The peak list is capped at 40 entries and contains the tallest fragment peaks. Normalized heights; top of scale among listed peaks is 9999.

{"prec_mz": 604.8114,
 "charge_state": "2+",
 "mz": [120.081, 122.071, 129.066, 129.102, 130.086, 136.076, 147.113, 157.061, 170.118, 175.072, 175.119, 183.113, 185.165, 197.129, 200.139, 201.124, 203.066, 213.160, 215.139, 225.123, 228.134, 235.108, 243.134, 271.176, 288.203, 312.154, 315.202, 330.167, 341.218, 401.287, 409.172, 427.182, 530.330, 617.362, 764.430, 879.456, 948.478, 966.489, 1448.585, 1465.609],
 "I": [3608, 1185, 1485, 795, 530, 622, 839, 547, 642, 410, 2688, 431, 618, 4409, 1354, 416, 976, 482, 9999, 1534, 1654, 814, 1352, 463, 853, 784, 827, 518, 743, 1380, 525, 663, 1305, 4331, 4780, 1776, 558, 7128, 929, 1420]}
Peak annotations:
y1 175.12
y2 288.20
y3 401.29
y4 530.33
y5 617.36
y6 764.43
y7 879.46
y8 966.49
b2 243.13
b3 330.17
y2-17 271.18
y8-18 948.48
b2-18 225.12
b3-18 312.15
b4-18 427.18
a2 215.14
int. SD-28 175.07
int. IS-18 183.11
int. IS 201.12
int. SD 203.07
int. FS 235.11
immonium F 120.08
Hits:
  EISDFSELLR [high]
Molecular formula: C53H85N13O19; Precursor error: -0.2 ppm; Matched intensity: 70%; Bond coverage: 8 of 9; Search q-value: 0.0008; Precursor neutral mass: 1207.608 Da; Order taken from the database: E1-I2

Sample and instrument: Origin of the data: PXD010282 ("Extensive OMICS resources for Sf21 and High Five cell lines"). The study covers Spodoptera frugiperda and Trichoplusia ni. The sample: strain: Sf21; material: cells; extract: tryptic peptides, high pH reversed-phase prefractionated; method: MaxQuant Andromeda peak list, HCD FTMS. Enzymatic digestion was performed using trypsin. Where isotope peaks gave a fragment's charge, it was converted to its singly charged m/z.